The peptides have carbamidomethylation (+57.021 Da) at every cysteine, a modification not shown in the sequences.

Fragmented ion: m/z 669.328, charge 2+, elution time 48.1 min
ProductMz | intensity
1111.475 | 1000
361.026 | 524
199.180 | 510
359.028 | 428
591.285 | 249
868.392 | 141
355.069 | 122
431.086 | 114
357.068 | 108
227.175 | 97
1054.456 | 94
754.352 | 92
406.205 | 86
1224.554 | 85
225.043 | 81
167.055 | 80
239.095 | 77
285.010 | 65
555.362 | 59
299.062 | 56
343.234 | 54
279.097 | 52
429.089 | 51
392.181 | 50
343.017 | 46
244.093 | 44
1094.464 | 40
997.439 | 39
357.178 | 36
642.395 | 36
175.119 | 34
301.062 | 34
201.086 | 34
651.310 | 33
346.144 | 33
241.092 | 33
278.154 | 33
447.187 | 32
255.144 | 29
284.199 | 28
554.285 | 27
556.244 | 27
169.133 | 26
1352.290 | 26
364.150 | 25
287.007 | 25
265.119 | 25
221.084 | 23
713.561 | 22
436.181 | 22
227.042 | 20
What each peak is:
175.119  y(1)
406.205  y(4)
591.285  y(6)
754.352  y(7)
868.392  y(8)
997.439  y(9)
1054.456  y(10)
1111.475  y(11)
556.244  y(11)++
1224.554  y(12)
227.175  b(2)
284.199  b(3)
1094.464  y(11)-NH3
199.180  a(2)
244.093  internal-EN
357.178  internal-IGGE
Proposed peptide: IIGGENYGQGSSR
Reliability: confident, 99%
Modified residues: none
Elemental formula: C55H88N18O21
Monoisotopic mass: 1336.6371 Da
Matched intensity: 51%
Bond coverage: 9 of 12
Order taken from the database: G8-Q9, G10-S12

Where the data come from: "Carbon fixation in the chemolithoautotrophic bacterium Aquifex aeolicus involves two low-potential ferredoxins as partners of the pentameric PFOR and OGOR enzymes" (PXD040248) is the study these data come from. Species sampled: Aquifex aeolicus. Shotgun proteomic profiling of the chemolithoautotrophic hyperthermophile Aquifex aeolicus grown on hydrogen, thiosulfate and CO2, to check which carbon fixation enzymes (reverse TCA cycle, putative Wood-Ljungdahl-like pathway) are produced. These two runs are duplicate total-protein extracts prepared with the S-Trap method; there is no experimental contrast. Conditions of this sample: strain: VF5; material: cells; medium: SME mineral medium with thiosulfate under H2/CO2; time: late exponential phase; extract: total protein extract (5% SDS), S-Trap digestion. Digestion enzyme: trypsin. Data were collected with HCD fragmentation on Q Exactive.